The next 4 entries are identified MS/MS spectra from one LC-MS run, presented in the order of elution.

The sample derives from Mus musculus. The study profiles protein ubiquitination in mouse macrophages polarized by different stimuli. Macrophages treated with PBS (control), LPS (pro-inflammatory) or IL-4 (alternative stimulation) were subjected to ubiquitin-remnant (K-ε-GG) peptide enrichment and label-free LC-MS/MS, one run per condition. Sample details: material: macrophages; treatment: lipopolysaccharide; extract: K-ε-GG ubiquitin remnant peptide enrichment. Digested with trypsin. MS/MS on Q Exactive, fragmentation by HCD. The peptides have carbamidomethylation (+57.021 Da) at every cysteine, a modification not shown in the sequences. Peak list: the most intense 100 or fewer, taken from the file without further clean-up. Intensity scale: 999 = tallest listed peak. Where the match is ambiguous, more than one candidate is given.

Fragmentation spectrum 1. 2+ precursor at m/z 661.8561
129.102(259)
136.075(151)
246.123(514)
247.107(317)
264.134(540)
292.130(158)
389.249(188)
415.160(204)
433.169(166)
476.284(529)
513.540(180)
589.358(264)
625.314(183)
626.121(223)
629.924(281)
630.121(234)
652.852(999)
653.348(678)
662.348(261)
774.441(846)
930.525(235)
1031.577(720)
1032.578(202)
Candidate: QYTGVNAISK[GG]K - 0.98
Modified residues: a diglycine remnant of ubiquitin on K10 | Mass error: -1.0 ppm | Backbone bonds with an ion: 6 of 10 | From protein: Actin-related protein 3 (Actr3, Q99JY9) | Organism: Mus musculus | Residues whose order the peaks leave open: Q1-Y2, G4-V5, N6-A7, K10-K11
Matched peaks: {"129.102": "y_1-H2O+", "136.075": "imm(Y)", "264.134": "a_2+", "292.130": "b_2+", "389.249": "y_2+", "433.169": "b_4-NH3+", "476.284": "y_3+", "589.358": "y_4+", "652.852": "p-H2O++", "653.348": "p-H2O++ 13C", "774.441": "y_6+", "930.525": "y_8+", "1031.577": "y_9+", "1032.578": "y_9+ 13C"}

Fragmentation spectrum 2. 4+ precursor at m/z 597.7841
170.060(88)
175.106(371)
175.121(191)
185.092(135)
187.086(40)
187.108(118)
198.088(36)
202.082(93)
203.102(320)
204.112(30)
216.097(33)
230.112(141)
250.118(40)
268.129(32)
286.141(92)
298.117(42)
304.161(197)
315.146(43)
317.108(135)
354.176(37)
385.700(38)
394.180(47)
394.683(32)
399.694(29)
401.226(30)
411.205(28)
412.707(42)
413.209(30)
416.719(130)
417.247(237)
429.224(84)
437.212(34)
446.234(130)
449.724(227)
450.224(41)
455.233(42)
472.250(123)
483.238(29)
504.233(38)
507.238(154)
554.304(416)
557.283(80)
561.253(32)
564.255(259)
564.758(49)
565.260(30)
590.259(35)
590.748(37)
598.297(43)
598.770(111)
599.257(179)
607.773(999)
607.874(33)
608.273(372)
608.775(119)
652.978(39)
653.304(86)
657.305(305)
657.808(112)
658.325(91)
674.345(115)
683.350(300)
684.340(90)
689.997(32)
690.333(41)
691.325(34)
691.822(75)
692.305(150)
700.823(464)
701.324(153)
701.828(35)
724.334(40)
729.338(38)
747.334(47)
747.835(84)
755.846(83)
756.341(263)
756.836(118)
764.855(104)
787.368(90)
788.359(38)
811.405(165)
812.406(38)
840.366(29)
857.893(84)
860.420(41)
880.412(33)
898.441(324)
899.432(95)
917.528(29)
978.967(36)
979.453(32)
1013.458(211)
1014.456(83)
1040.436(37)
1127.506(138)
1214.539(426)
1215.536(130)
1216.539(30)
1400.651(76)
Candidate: TTTQK[GG]WQSVSNDSQEHLER - 0.99
Modified residues: a diglycine remnant of ubiquitin on K5 | Mass error: -1.2 ppm | Backbone bonds with an ion: 16 of 18 | From protein: Protein mono-ADP-ribosyltransferase TIPARP (Tiparp, Q8C1B2) | Organism: Mus musculus | Residues whose order the peaks leave open: T3-Q4
Matched peaks: {"175.106": "a_2+", "175.121": "y_1+", "185.092": "b_2-H2O+", "187.108": "int SV", "198.088": "int QS-H2O", "202.082": "int SN", "203.102": "b_2+", "216.097": "int QS", "230.112": "int TQ", "286.141": "b_3-H2O+", "304.161": "y_2+", "315.146": "int WQ", "317.108": "int SND", "417.247": "y_3+", "429.224": "int K[GG]W", "449.724": "y_7++", "450.224": "y_7++ 13C", "472.250": "int TQK[GG]", "507.238": "y_8++", "554.304": "y_4+", "557.283": "int QK[GG]W", "564.255": "y_9++", "564.758": "y_9++ 13C", "565.260": "y_9++ 13C2", "607.773": "y_10++", "608.273": "y_10++ 13C", "608.775": "y_10++ 13C2", "652.978": "y_15+++", "657.305": "y_11++", "657.808": "y_11++ 13C", "674.345": "b_5+", "683.350": "y_5+", "691.822": "y_12-H2O++", "692.305": "y_12-NH3++", "700.823": "y_12++", "701.324": "y_12++ 13C", "701.828": "y_12++ 13C2", "729.338": "y_17+++", "755.846": "y_13-H2O++", "756.341": "y_13-NH3++", "756.836": "y_13-NH3++ 13C", "764.855": "y_13++", "811.405": "y_6+", "812.406": "y_6+ 13C", "857.893": "y_14++", "860.420": "b_6+", "880.412": "y_7-H2O+", "898.441": "y_7+", "978.967": "y_15++", "1013.458": "y_8+", "1014.456": "y_8+ 13C", "1127.506": "y_9+", "1214.539": "y_10+", "1215.536": "y_10+ 13C", "1216.539": "y_10+ 13C2", "1400.651": "y_12+"}

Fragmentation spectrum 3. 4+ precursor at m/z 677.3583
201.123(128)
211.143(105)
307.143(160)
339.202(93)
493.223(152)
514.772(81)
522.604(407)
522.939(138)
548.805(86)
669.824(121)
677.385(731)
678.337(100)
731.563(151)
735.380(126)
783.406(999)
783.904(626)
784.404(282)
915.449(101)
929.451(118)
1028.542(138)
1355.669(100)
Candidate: LSQTK[GG]ENLLPLQGQLWHLWCK - 0.90
Modified residues: a diglycine remnant of ubiquitin on K5 | Mass error: -2.6 ppm | Backbone bonds with an ion: 8 of 20 | From protein: Interferon-induced very large GTPase 1 (Gvin1, Q80SU7) | Organism: Mus musculus | Residues whose order the peaks leave open: L1-S2, Q3-N7, P10-L11, Q12-L15, W16-L18, C20-K21
Matched peaks: {"201.123": "b_2+", "211.143": "int LP", "307.143": "y_2+", "339.202": "int PLQ", "493.223": "y_3+", "514.772": "b_8++", "522.604": "y_12+++", "522.939": "y_12+++ 13C", "669.824": "y_10-NH3++", "783.406": "y_12++", "783.904": "y_12++ 13C", "784.404": "y_12++ 13C2", "915.449": "b_7+", "929.451": "y_6+", "1028.542": "b_8+", "1355.669": "y_10+"}

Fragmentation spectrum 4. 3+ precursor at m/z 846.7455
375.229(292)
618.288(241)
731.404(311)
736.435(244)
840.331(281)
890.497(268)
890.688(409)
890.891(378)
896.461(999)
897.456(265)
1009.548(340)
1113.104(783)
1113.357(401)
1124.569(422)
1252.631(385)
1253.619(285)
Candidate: AK[GG]EVSDGENLEQDLCTFLISR - 0.90
Modified residues: a diglycine remnant of ubiquitin on K2 | Mass error: +3.1 ppm | Backbone bonds with an ion: 6 of 20 | From protein: Phosphatidylinositol 3-kinase catalytic subunit type 3 (Pik3c3, Q6PF93) | Organism: Mus musculus | Residues whose order the peaks leave open: A1-E11, T16-L18, I19-R21
Matched peaks: {"375.229": "y_3+", "736.435": "y_6+", "896.461": "y_7+", "1009.548": "y_8+", "1124.569": "y_9+", "1252.631": "y_10+"}